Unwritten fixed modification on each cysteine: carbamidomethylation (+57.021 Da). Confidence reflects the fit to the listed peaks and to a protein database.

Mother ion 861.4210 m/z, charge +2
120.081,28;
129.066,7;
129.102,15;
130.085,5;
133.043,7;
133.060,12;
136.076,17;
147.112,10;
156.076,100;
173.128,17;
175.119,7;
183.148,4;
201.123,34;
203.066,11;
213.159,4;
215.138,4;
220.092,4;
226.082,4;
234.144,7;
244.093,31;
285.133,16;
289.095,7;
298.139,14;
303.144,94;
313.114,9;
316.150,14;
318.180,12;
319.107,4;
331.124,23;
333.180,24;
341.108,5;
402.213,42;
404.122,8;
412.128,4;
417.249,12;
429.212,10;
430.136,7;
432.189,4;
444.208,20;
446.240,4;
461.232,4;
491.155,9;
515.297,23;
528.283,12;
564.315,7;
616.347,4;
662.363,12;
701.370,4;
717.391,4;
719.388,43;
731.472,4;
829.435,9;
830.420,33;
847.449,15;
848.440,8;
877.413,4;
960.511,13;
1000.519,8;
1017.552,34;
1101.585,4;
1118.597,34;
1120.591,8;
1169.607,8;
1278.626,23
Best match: LSDQCTGLQGFLVFH
Probability correct: 99%
Modified residues: only the fixed ones
Calculated mass: 1720.8243 Da
Backbone bonds with an ion: 12 of 14
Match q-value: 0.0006
Taxon: Mus musculus
Cleavage: one end was not made by the enzyme
Order taken from the database: L1-S2, G7-L8
Explained peaks:
120.081,28 imm F;
129.066,7 ?;
129.102,15 ?;
130.085,5 ?;
133.043,7 imm C(cam);
133.060,12 ?;
136.076,17 ?;
147.112,10 ?;
156.076,100 y1;
173.128,17 a2;
175.119,7 ?;
183.148,4 ?;
201.123,34 b2;
203.066,11 SD internal;
213.159,4 LV internal;
215.138,4 ?;
220.092,4 ?;
226.082,4 ?;
234.144,7 ?;
244.093,31 DQ internal;
285.133,16 y2-H2O;
289.095,7 QC internal;
298.139,14 b3-H2O;
303.144,94 y2;
313.114,9 SDQ-H2O internal;
316.150,14 b3;
318.180,12 GFL internal;
319.107,4 CTG internal;
331.124,23 SDQ internal;
333.180,24 ?;
341.108,5 ?;
402.213,42 y3;
404.122,8 DQC internal;
412.128,4 ?;
417.249,12 GFLV internal;
429.212,10 ?;
430.136,7 ?;
432.189,4 CTGL internal;
444.208,20 b4;
446.240,4 LQGF internal;
461.232,4 ?;
491.155,9 SDQC internal;
515.297,23 y4;
528.283,12 ?;
564.315,7 ?;
616.347,4 ?;
662.363,12 y5;
701.370,4 ?;
717.391,4 ?;
719.388,43 y6;
731.472,4 ?;
829.435,9 ?;
830.420,33 y7-NH3;
847.449,15 y7;
848.440,8 ?;
877.413,4 ?;
960.511,13 ?;
1000.519,8 y9-NH3;
1017.552,34 y9;
1101.585,4 ?;
1118.597,34 y10;
1120.591,8 ?;
1169.607,8 ?;
1278.626,23 y11

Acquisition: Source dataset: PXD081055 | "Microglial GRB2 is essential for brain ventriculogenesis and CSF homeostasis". Taxon: Mus musculus. The sample: material: whole brain; genotype: wild type (Grb2 fl/fl control). Cleavage enzyme: trypsin. Peptides were fragmented with HCD and the spectra were recorded on Q Exactive Plus.